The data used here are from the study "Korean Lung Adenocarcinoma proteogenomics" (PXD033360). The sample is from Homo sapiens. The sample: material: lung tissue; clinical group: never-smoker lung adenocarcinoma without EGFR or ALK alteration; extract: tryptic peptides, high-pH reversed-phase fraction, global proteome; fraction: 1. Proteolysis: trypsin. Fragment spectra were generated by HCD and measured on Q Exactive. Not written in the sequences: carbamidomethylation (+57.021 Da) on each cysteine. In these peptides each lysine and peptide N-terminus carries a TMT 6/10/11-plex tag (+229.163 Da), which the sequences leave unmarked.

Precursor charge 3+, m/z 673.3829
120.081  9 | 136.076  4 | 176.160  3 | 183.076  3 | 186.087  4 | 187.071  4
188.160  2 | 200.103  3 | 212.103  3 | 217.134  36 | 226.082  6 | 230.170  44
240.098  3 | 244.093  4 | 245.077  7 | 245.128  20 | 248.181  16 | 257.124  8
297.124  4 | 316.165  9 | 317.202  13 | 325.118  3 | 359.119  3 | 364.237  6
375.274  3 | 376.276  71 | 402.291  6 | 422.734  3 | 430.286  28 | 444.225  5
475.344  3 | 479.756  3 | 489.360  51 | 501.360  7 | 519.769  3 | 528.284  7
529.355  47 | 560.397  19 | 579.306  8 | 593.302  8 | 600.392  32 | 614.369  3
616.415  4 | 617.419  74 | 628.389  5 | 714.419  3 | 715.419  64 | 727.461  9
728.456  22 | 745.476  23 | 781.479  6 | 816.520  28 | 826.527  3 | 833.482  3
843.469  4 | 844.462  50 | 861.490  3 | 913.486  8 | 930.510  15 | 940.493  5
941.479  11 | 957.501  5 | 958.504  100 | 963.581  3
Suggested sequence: SLVADENPFAQGALK
Est. probability: 0.99
Modifications: only the fixed ones; Theoretical neutral mass: 2017.1250 Da; Precursor mass error: +0.9 ppm; Bond coverage: 14 of 14; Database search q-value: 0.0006; From protein: Gelsolin (GSN, P06396); Residues: 313-327; Observed mass: 2017.127 Da; Termini: one end was not made by the enzyme; Order taken from the database: none
Ion assignments:
120.081  9 = immonium F | 136.076  4 = unknown | 176.160  3 = unknown | 183.076  3 = unknown | 186.087  4 = internal QG | 187.071  4 = internal AD
188.160  2 = unknown | 200.103  3 = internal AQ | 212.103  3 = internal NP | 217.134  36 = internal PF-CO | 226.082  6 = internal EN-H2O | 230.170  44 = tag ion
240.098  3 = unknown | 244.093  4 = internal EN | 245.077  7 = internal DE | 245.128  20 = internal PF | 248.181  16 = unknown | 257.124  8 = internal AQG
297.124  4 = unknown | 316.165  9 = internal PFA | 317.202  13 = b(1) | 325.118  3 = unknown | 359.119  3 = internal DEN | 364.237  6 = unknown
375.274  3 = unknown | 376.276  71 = y(1) | 402.291  6 = a(2) | 422.734  3 = unknown | 430.286  28 = b(2) | 444.225  5 = internal PFAQ
475.344  3 = unknown | 479.756  3 = unknown | 489.360  51 = y(2) | 501.360  7 = a(3) | 519.769  3 = unknown | 528.284  7 = unknown
529.355  47 = b(3) | 560.397  19 = y(3) | 579.306  8 = unknown | 593.302  8 = unknown | 600.392  32 = b(4) | 614.369  3 = unknown
616.415  4 = unknown | 617.419  74 = y(4) | 628.389  5 = unknown | 714.419  3 = unknown | 715.419  64 = b(5) | 727.461  9 = unknown
728.456  22 = y(5)-NH3 | 745.476  23 = y(5) | 781.479  6 = unknown | 816.520  28 = y(6) | 826.527  3 = unknown | 833.482  3 = unknown
843.469  4 = unknown | 844.462  50 = b(6) | 861.490  3 = unknown | 913.486  8 = unknown | 930.510  15 = a(7) | 940.493  5 = b(7)-H2O
941.479  11 = b(7)-NH3 | 957.501  5 = unknown | 958.504  100 = b(7) | 963.581  3 = y(7)